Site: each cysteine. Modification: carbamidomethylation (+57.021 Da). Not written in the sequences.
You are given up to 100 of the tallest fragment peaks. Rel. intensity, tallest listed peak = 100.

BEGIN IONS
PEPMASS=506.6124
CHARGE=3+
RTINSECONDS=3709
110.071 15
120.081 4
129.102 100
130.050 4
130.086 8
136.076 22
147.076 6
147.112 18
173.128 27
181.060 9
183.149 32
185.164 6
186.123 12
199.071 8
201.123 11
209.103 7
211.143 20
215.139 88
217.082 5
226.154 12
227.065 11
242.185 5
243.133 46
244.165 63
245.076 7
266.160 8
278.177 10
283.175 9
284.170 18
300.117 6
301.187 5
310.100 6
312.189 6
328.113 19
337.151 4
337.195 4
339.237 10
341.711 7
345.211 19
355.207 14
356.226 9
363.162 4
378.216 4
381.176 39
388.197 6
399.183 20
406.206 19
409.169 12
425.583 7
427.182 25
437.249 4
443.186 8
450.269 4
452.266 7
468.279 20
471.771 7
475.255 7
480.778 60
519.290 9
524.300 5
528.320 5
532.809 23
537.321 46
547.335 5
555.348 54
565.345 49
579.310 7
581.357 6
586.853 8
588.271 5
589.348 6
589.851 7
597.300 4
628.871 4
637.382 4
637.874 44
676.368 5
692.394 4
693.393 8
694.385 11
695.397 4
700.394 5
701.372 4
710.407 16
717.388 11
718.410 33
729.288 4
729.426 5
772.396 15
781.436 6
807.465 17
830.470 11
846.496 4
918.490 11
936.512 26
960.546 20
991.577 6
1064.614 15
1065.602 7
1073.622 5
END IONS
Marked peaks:
- 147.11: y1
- 244.17: y2
- 345.21: y3
- 555.35: y5
- 278.18: y5++
- 718.41: y6
- 846.50: y7
- 452.27: y8++
- 960.55: y9
- 480.78: y9++
- 1073.62: y10
- 537.32: y10++
- 586.85: y11++
- 637.38: y12++
- 245.08: b2
- 129.10: y1-H2O
- 130.09: y1-NH3
- 226.15: y2-H2O
- 700.39: y6-H2O
- 471.77: y9-H2O++
- 227.07: b2-H2O
- 328.11: b3-H2O
- 427.18: b4-H2O
- 217.08: a2
- 312.19: int. PIT
- 356.23: int. IGGK
- 406.21: int. GGKY
- 475.26: int. YPIT
- 136.08: imm Y
Peptide call: EDTVIGGKYPITPK
Probability correct: 0.99
Theoretical neutral mass: 1516.8137 Da
Backbone bonds with an ion: 11 of 13
From protein: Bifunctional cytochrome P450/NADPH--P450 reductase (BATR1942_01195, A0ABN3Z921)
Species: Bacillus atrophaeus
Precursor neutral mass: 1516.815 Da
Probably co-isolated: IEPLKEIEPIAHK (3+), giving b2 243.13, y2 284.17, y3 355.21, y5 565.35, y6 694.39, b6 710.41, y7 807.47, y8 936.51

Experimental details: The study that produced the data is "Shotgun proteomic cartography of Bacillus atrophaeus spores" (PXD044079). Sample from Bacillus atrophaeus ATCC 9372. Conditions of this sample: strain: ATCC 9372; material: spores; extract: SDS-PAGE single band, trypsin digest. The protease used was trypsin. Analysis was carried out on Q Exactive HF.